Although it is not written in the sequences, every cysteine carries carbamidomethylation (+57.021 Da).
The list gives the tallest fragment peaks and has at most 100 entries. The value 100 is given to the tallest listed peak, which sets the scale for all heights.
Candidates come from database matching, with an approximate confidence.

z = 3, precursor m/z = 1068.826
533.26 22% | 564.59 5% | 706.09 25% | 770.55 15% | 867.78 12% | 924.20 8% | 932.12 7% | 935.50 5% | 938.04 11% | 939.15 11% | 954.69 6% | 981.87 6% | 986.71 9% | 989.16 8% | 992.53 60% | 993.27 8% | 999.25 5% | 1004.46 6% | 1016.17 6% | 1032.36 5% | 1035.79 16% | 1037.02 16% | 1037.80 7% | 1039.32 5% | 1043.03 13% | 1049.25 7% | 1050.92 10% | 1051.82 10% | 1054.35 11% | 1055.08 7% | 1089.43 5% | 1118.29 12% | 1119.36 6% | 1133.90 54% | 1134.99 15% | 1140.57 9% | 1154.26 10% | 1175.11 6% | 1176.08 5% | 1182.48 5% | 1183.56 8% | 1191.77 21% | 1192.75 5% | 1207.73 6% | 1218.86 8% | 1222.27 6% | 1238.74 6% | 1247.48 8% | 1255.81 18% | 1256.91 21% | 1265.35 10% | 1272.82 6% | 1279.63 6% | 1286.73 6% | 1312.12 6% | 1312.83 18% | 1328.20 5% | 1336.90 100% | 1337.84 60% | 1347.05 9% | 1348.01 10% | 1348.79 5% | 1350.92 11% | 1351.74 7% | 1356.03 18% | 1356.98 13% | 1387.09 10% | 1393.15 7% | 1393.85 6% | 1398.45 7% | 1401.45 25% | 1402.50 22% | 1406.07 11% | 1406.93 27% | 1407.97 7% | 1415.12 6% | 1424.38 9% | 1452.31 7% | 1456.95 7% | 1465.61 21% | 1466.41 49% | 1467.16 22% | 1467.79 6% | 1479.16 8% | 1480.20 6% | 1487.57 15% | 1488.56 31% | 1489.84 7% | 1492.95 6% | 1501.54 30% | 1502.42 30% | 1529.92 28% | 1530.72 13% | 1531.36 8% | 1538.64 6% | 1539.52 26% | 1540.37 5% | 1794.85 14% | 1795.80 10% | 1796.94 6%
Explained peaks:
533.26  y5
706.09  y12²⁺
770.55  y13²⁺
938.04  y24³⁺
992.53  y25³⁺
1133.90  y19²⁺
1255.81  y21²⁺
1312.12  y22²⁺
1336.90  b22²⁺
1356.03  y23²⁺
1401.45  b23²⁺
1406.07  y24²⁺
1465.61  b24²⁺
1487.57  y25²⁺
1501.54  b25²⁺
1529.92  b26²⁺
1539.52  y13
1540.37  y13 13C
1794.85  b15
1795.80  b15 13C
Best candidate: TEYTSIEDLQRVTEESPVRCYDEEAGK
Reliability: very high, 99%
Mods: only the fixed ones | Theoretical neutral mass: 3203.4565 Da | Intensity explained: 38% | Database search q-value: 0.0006 | Organism: Bacillus subtilis | Measured neutral mass: 3203.456 Da | Order not fixed by the main ion series: T1-E2, E7-D8, L9-E14, S16-D22

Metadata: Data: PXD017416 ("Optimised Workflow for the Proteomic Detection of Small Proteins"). The sample derives from Bacillus subtilis subsp. subtilis str. 168. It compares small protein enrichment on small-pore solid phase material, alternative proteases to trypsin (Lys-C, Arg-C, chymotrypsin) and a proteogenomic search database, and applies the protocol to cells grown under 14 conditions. Protease for the digest: trypsin. These are CID spectra. Low-resolution MS/MS; allow 0.5 m/z on fragment masses.